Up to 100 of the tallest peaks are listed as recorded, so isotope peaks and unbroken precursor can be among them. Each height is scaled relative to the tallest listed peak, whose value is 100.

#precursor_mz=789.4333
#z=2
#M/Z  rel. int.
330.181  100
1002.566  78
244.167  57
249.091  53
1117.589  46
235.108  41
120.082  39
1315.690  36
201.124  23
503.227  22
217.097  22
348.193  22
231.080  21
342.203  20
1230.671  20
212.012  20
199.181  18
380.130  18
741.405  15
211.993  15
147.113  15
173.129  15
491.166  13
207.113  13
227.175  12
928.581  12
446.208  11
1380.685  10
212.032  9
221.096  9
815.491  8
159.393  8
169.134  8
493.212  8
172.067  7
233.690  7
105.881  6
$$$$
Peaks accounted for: 147.113 y1 +K, 244.167 y2 +P, 1002.566 y9, 1117.589 y10 +D, 1230.671 y11 +L, 235.108 b2 +FS, 348.193 b3 +I, 217.097 b2-H2O, 330.181 b3-H2O, 207.113 a2, 173.129 int. SI-CO, 199.181 int. IL-CO, 201.124 int. SI, 227.175 int. IL, 342.203 int. ILD, 120.082 immonium F
Assignment: FSILDPVNTFTVPK, 0.90
Molecular formula: C75H116N16O21; Calculated mass: 1576.8501 Da; Mass error: +1.2 ppm; Backbone bonds with an ion: 6 of 13; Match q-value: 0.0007; From protein: Probable NADH-dependent butanol dehydrogenase 1 (yugJ, O05239); Species: Bacillus subtilis; Order taken from the database: F1-S2, P6-V12

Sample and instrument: The specimen is from Bacillus subtilis subsp. subtilis str. 168. B. subtilis 168 cells crosslinked in cell with DSSO or untreated, lysed, native size-exclusion co-fractionation, trypsin digestion, C18 cleanup; label-free LC-MS/MS on Q Exactive HF with Ultimate 3000, 90 min gradient; MaxQuant peak lists. The sample: strain: 168. Protein digestion was performed with trypsin.